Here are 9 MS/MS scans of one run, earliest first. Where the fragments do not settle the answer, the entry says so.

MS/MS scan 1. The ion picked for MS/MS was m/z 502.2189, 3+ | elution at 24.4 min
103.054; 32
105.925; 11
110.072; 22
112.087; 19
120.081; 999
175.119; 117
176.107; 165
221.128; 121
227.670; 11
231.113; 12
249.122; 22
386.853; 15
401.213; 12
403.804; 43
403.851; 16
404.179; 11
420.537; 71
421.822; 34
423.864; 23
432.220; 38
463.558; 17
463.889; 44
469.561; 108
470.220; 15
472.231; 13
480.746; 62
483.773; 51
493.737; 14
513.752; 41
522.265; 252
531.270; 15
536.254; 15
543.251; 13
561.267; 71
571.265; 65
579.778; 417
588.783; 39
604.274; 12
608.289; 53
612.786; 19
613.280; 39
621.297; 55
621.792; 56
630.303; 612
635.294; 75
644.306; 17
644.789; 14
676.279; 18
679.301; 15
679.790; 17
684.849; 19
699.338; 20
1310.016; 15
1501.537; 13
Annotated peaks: 175.119 is y1 +R, 432.220 is y3 +QE, 561.267 is y4 +E, 676.279 is y5 +D, 480.746 is y7++ +RK, 571.265 is y8++ +T[+79.9663], 679.301 is y10++ +TD, 249.122 is b2 +FT, 543.251 is y4-H2O, 472.231 is y7-NH3++, 522.265 is y8-H3PO4++, 579.778 is y9-H3PO4++, 630.303 is y10-H3PO4++, 231.113 is b2-H2O, 221.128 is a2, 469.561 is parent-H3PO4+++, 112.087 is imm(R-NH3), 120.081 is imm(F)
Peptide call: FTDT[+79.9663]RKDEQER
Probability correct: 98%
Precursor mass error: -0.4 ppm
Share of listed intensity explained: 72%
Cleavages seen: 8 of 10

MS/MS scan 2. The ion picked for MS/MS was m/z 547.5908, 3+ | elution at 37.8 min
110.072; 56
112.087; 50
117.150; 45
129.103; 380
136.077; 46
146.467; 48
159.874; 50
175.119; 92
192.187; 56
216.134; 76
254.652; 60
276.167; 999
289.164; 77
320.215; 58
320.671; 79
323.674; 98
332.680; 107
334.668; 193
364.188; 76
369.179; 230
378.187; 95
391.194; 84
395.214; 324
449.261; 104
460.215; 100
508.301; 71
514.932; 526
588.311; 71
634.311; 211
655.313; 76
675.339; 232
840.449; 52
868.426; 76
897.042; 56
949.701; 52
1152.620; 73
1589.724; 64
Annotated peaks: 175.119 is y1 +R, 276.167 is y2 +T, 391.194 is y3 +D, 395.214 is b3 +RTH, 508.301 is b4 +L, 254.652 is b4++, 334.668 is b5++ +C[+57.0215], 378.187 is b6++ +S, 460.215 is y4-H3PO4, 588.311 is y5-H3PO4, 675.339 is y6-H3PO4, 369.179 is b6-H2O++, 634.311 is b11-H3PO4++, 514.932 is parent-H3PO4+++, 216.134 is internal-SK, 110.072 is imm(H), 112.087 is imm(R-NH3)
Peptide call: RTHLC[+57.0215]SLSKS[+79.9663]DTR
Probability correct: 90%
Precursor mass error: +0.3 ppm
Share of listed intensity explained: 67%
Cleavages seen: 7 of 12

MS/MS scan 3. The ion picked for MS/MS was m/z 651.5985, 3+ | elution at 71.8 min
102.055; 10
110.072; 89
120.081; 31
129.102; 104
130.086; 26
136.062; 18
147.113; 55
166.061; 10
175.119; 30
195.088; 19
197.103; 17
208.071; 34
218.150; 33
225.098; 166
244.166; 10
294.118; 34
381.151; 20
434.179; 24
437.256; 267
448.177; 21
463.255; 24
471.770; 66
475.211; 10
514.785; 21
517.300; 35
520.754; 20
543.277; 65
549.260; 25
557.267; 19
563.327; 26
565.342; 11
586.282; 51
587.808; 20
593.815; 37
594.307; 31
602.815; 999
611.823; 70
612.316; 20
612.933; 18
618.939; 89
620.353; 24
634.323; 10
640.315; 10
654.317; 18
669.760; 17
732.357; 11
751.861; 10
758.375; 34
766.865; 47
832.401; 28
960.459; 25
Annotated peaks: 147.113 is y1 +K, 218.150 is y2 +A, 517.300 is y5 +PTT, 832.401 is y8 +DEA, 960.459 is y9 +Q, 549.260 is y10++ +H, 225.098 is b2 +SH, 129.102 is y1-H2O, 130.086 is y1-NH3, 640.315 is y12-H3PO4++, 732.357 is y14-H3PO4++, 294.118 is b3-H3PO4, 381.151 is b4-H3PO4, 448.177 is b8-H3PO4++, 669.760 is b12-H3PO4++, 197.103 is a2, 618.939 is parent-H3PO4+++, 102.055 is imm(E), 110.072 is imm(H)
Peptide call: SHS[+79.9663]SPS[+79.9663]LHQDEAPTTAK
Probability correct: 80%
Next best: SHSS[+79.9663]PS[+79.9663]LHQDEAPTTAK, 15%

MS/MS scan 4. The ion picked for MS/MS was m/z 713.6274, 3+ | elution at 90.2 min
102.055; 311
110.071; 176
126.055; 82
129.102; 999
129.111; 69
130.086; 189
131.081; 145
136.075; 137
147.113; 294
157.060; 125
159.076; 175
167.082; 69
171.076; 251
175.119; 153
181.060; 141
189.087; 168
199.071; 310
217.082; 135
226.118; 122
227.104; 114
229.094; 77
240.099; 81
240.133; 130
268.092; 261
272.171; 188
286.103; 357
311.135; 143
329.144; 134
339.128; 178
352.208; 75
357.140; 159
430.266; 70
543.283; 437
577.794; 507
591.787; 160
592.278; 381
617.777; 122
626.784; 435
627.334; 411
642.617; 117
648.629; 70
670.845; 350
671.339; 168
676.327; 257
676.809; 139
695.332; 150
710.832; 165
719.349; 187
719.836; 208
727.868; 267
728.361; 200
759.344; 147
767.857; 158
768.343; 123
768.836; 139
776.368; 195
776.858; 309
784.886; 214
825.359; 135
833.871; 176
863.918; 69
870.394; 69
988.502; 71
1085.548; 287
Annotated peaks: 147.113 is y1 +K, 352.208 is y6++, 870.394 is y7 +S[+79.9663], 592.278 is y10++ +PSE, 768.836 is y13++ +SVS[+79.9663], 217.082 is b2 +ES, 129.102 is y1-H2O, 130.086 is y1-NH3, 988.502 is y9-H3PO4, 1085.548 is y10-H3PO4, 543.283 is y10-H3PO4++, 626.784 is y11-H3PO4++, 676.327 is y12-H3PO4++, 719.836 is y13-H3PO4++, 776.858 is y14-H3PO4++, 833.871 is y15-H3PO4++, 199.071 is b2-H2O, 286.103 is b3-H2O, 357.140 is b4-H2O, 102.055 is a1, 189.087 is a2
Peptide call: ESSANNSVS[+79.9663]PSES[+79.9663]LRASEK
Probability correct: 60%
Next best: ESSANNSVS[+79.9663]PS[+79.9663]ESLRASEK, 25%; ESSANNSVS[+79.9663]PSESLRAS[+79.9663]EK, 10%

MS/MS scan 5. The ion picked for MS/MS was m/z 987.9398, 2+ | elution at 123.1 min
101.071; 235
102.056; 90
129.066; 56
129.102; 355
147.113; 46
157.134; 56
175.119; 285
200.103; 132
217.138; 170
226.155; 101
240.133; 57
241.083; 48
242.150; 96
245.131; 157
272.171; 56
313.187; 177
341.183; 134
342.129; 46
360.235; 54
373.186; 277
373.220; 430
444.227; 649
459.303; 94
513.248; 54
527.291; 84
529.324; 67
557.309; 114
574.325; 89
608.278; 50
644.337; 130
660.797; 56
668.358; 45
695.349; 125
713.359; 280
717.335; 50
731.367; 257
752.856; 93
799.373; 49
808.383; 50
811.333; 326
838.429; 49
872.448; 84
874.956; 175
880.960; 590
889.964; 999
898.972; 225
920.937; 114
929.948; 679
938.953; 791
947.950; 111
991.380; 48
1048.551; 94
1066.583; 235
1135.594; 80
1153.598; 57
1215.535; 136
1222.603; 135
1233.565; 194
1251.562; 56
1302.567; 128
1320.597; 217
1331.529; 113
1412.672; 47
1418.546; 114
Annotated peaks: 175.119 is y1 +R, 373.220 is y3 +PT, 811.333 is y7, 1331.529 is y11, 1418.546 is y12 +S, 245.131 is b2 +ML, 373.186 is b3 +Q, 444.227 is b4 +A, 557.309 is b5 +I, 644.337 is b6 +S, 713.359 is y7-H3PO4, 1233.565 is y11-H3PO4, 1320.597 is y12-H3PO4, 660.797 is y12-H3PO4++, 717.335 is y13-H3PO4++, 1066.583 is b10-H3PO4, 752.856 is b14-H3PO4++, 217.138 is a2, 938.953 is parent-H3PO4++, 200.103 is internal-QA, 226.155 is internal-PK, 242.150 is internal-LQ, 313.187 is internal-LQA, 101.071 is imm(Q)
Peptide call: MLQAISPKQS[+79.9663]PSSS[+79.9663]PTR
Probability correct: 80%
Next best: MLQAISPKQS[+79.9663]PS[+79.9663]SSPTR, 10%; MLQAISPKQS[+79.9663]PSS[+79.9663]SPTR, 5%

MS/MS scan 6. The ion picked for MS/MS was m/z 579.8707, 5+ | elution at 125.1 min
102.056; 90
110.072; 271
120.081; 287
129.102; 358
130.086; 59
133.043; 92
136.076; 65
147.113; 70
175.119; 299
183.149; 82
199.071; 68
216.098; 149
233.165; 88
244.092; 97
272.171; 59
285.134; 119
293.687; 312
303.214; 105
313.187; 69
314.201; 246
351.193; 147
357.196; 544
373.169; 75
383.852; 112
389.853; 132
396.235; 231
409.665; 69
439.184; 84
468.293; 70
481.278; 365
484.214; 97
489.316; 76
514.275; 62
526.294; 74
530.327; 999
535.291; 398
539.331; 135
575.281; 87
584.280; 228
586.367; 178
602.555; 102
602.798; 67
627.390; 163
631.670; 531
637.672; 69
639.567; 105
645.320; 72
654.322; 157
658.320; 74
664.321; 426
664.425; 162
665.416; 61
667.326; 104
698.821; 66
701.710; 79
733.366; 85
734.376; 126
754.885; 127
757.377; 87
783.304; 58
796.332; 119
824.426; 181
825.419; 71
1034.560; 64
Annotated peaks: 175.119 is y1 +R, 303.214 is y2 +K, 489.316 is y4 +SV, 586.367 is y5 +P, 293.687 is y5++, 584.280 is y9++, 389.853 is y9+++, 645.320 is y16+++, 664.321 is y17+++ +G, 734.376 is y19+++ +PI, 244.092 is b2 +NE, 535.291 is y9-H3PO4++, 575.281 is y9-H2O++, 733.366 is y13-H3PO4++, 216.098 is a2, 468.293 is internal-LTRP, 102.056 is imm(E), 110.072 is imm(H), 120.081 is imm(F)
Peptide call: NEFHS[+79.9663]PIGLTRPSPDERES[+79.9663]PSVKR
Probability correct: 85%
Next best: something unlisted, 15%
Precursor mass error: +2.0 ppm
Share of listed intensity explained: 34%
Cleavages seen: 9 of 23

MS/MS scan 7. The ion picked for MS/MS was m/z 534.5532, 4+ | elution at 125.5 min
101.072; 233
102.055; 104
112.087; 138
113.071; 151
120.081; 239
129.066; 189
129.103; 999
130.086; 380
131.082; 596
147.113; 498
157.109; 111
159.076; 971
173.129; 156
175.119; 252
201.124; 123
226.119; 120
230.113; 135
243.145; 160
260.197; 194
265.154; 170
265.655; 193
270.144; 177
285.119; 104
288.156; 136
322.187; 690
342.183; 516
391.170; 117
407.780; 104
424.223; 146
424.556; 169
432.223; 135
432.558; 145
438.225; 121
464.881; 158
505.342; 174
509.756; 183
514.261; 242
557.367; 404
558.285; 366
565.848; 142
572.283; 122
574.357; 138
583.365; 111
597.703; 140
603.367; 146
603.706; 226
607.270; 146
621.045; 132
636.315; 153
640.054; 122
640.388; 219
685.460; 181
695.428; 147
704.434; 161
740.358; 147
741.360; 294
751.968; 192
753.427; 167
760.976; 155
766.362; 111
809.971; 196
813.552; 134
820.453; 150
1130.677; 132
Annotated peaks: 147.113 is y1 +K, 260.197 is y2 +L, 557.367 is y5 +PSL, 685.460 is y6 +K, 813.552 is y7 +K, 505.342 is y9++ +PV, 753.427 is y13++, 809.971 is y14++ +L, 159.076 is b2 +TG, 230.113 is b3 +A, 129.103 is y1-H2O, 130.086 is y1-NH3, 583.365 is y11-H3PO4++, 704.434 is y13-H3PO4++, 760.976 is y14-H3PO4++, 131.082 is a2, 270.144 is internal-SSL-H2O, 288.156 is internal-SSL
Peptide call: TGASSLLNKSS[+79.9663]PVKKPSLLK
Probability correct: 75%
Next best: TGASSLLNKS[+79.9663]SPVKKPSLLK, 25%

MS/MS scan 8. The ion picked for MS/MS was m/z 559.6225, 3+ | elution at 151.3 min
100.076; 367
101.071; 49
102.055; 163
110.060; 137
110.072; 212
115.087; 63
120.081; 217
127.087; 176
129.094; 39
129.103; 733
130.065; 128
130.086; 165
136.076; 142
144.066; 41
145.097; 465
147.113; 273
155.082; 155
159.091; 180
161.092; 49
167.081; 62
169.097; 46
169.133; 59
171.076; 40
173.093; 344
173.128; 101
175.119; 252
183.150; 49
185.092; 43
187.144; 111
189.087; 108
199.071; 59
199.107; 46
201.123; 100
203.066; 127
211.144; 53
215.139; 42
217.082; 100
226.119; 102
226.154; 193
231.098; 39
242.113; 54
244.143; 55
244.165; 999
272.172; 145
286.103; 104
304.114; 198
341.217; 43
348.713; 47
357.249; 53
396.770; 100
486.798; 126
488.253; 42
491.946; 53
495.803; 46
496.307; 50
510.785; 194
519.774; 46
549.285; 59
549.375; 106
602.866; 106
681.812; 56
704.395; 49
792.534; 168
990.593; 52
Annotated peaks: 147.113 is y1 +K, 244.165 is y2 +P, 357.249 is y3 +I, 792.534 is y7, 396.770 is y7++, 173.093 is b2 +AT, 129.103 is y1-H2O, 130.086 is y1-NH3, 226.154 is y2-H2O, 990.593 is y9-H3PO4, 495.803 is y9-H3PO4++, 602.866 is y11-H3PO4++, 155.082 is b2-H2O, 242.113 is b3-H2O, 145.097 is a2, 286.103 is internal-TSD-H2O, 304.114 is internal-TSD, 549.375 is internal-PPKII, 102.055 is imm(E), 496.307 is y9-H3PO4++ M+1
Peptide call: ATSDTLES[+79.9663]PPKIIPK
Probability correct: 98%
Precursor mass error: +1.4 ppm
Share of listed intensity explained: 52%
Cleavages seen: 5 of 14

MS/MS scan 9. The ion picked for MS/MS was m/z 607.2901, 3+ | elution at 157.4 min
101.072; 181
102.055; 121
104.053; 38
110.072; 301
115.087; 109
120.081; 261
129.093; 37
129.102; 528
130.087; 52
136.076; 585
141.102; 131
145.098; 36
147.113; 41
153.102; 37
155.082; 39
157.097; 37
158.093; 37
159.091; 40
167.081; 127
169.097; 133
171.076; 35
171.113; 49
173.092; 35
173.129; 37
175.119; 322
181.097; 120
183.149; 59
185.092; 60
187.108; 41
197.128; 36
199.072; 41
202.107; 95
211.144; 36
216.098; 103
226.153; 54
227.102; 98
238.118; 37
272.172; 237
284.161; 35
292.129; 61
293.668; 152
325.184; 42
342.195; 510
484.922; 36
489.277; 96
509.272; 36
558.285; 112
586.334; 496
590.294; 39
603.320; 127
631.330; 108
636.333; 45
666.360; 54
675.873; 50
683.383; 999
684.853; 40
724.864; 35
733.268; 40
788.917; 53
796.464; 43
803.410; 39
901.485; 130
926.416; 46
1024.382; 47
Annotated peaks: 175.119 is y1 +R, 489.277 is y4 +SVQ, 586.334 is y5 +P, 293.668 is y5++, 683.383 is y6 +P, 342.195 is y6++, 796.464 is y7 +L, 666.360 is y11++, 185.092 is b2 +SP, 733.268 is b6, 1024.382 is b8 +YQ, 158.093 is y1-NH3, 167.081 is b2-H2O, 926.416 is b8-H3PO4, 157.097 is a2, 169.097 is internal-SV-H2O, 183.149 is internal-LP-CO, 187.108 is internal-SV, 211.144 is internal-LP, 284.161 is internal-PSV, 292.129 is internal-YQ, 509.272 is internal-PPSVQ, 101.072 is imm(Q), 110.072 is imm(H), 120.081 is imm(F), 136.076 is imm(Y)
Peptide call: SPHS[+79.9663]PFYQLPPSVQR
Probability correct: 55%
Next best: S[+79.9663]PHSPFYQLPPSVQR, 40%

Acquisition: The origin of the sample is Homo sapiens. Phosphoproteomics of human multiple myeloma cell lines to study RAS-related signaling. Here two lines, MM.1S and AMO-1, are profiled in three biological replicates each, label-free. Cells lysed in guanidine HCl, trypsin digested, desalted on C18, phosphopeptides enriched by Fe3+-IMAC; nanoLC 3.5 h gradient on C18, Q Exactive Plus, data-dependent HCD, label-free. Recorded for this sample: health: multiple myeloma; strain: MM.1S; extract: phosphopeptide enrichment (Fe3+-IMAC). Digestion enzyme: trypsin. Note that the data were acquired on Q Exactive Plus with HCD fragmentation.